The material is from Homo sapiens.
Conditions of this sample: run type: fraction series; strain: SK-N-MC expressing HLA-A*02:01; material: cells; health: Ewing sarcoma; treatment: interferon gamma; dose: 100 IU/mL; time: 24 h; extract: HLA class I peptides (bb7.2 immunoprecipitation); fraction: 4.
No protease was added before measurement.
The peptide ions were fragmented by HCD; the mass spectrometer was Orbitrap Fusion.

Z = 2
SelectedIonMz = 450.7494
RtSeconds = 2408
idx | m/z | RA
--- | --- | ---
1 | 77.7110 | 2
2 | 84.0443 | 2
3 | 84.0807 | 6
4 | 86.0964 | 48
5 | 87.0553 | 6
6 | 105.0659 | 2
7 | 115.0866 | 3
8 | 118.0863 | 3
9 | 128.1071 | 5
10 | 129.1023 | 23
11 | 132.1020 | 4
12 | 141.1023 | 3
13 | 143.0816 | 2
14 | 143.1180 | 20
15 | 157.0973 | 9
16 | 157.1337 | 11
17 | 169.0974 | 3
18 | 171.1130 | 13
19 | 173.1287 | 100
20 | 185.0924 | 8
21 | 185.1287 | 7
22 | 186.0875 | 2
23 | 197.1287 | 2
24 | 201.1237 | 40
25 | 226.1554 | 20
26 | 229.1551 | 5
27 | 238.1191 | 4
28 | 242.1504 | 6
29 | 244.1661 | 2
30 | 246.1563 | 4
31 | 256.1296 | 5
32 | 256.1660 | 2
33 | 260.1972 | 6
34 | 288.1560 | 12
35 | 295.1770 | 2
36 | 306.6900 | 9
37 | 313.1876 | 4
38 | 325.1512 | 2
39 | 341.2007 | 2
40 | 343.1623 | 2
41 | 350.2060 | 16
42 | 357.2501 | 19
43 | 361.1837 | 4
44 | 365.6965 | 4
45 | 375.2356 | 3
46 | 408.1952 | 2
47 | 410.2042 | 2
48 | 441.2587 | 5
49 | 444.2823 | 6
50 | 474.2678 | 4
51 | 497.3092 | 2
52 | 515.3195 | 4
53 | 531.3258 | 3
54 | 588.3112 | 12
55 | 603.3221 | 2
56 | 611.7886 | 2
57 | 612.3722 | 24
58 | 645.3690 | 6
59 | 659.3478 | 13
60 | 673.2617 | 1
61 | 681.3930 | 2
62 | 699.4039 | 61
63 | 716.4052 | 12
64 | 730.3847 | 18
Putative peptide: GLAANLDRA [firm]
Formula: C37H65N13O13
Calculated mass: 899.4825 Da
Precursor mass error: +2.0 ppm
Matched intensity: 25%
Bonds covered: 6 of 8
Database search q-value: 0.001
From protein: Vigilin (HDLBP, Q00341)
Residues: 1022-1030
Species: Homo sapiens
Neutral mass: 899.484 Da
Identified fragments: y2 (246.1563) | y3 (361.1837) | y4 (474.2678) | y5 (588.3112) | y6 (659.3478) | y7 (730.3847) | y7++ (365.6965) | b2 (171.1130) | b3 (242.1504) | b4 (313.1876) | b4-H2O (295.1770) | b5-NH3 (410.2042) | a2 (143.1180) | int. NLD (343.1623) | imm(L/I) (86.0964) | imm(N) (87.0553)
Likely interfering peptide: ALANGVSRI [z=2] - y1 (132.1020) | b2 (185.1287) | b3 (256.1660) | y3 (375.2356) | y5 (531.3258) | y6 (645.3690) | y7 (716.4052)